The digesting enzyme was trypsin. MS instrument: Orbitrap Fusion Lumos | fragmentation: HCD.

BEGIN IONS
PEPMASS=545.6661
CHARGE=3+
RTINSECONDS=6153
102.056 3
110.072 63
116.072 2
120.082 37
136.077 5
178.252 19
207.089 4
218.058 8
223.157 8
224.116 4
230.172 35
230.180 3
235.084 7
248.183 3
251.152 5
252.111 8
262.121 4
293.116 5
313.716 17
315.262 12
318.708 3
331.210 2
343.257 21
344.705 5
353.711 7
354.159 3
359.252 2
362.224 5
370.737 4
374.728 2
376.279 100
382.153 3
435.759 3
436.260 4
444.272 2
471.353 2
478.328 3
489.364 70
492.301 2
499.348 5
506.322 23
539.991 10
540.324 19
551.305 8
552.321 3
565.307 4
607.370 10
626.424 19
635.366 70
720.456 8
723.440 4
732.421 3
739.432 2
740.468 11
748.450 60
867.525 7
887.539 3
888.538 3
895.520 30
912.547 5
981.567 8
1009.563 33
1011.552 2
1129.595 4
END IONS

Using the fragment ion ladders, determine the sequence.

The precursor ion at m/z 545.6661 carries charge 3+, so its neutral mass is 1633.976 Da.

Reading from the C-terminal end, the y series starts at water plus a proton (19.018):
y1 376.279: +357.261 = K(+229.16)
y2 489.364: +113.085 = L/I
y3 626.424: +137.060 = H
y4 740.468: +114.044 = N
y5 887.539: +147.071 = F
Final y -> MH+: 747.44 = unidentified residues

b ladder, read from the N-terminal end, beginning with a proton (1.007):
b1 343.257: +342.250 = L/I with the terminal +229.16
b2 506.322: +163.065 = Y
b3 635.366: +129.044 = E
b4 748.450: +113.084 = L/I
b5 895.520: +147.070 = F
b6 1009.563: +114.043 = N
MH+ less water exceeds the last b ion by 607.41, corresponding to unidentified residues

matched_peptide = [TMT6plex]-IYELFNHIK[TMT6plex]; calculated_mass = 1633.960 Da. Note that the steps do not separate L from I.

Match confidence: 99%
Fragment assignments: immonium E 102.056; immonium H 110.072; immonium F 120.082; immonium Y 136.077; int(HI-CO) 223.157; int(NH-CO) 224.116; cleaved tag 230.172; int(HI) 251.152; int(NH) 252.111; int(FN) 262.121; int(YE) 293.116; y3^2 313.716; a1 315.262; b1 343.257; y1-NH3 359.252; y4-NH3^2 362.224; y4^2 370.737; y1 376.279; y5-NH3^2 435.759; y5^2 444.272; y2-H2O 471.353; a2 478.328; y2 489.364; y6-NH3^2 492.301; b2 506.322; prec-NH3^3 539.991; prec-NH3^3+i 540.324; b7-NH3^2 565.307; a3 607.370; y3 626.424; b3 635.366; a4 720.456; y4-NH3 723.440; y4 740.468; b4 748.450; a5 867.525; y5 887.539; b5 895.520; a6 981.567; b6 1009.563; b7-NH3 1129.595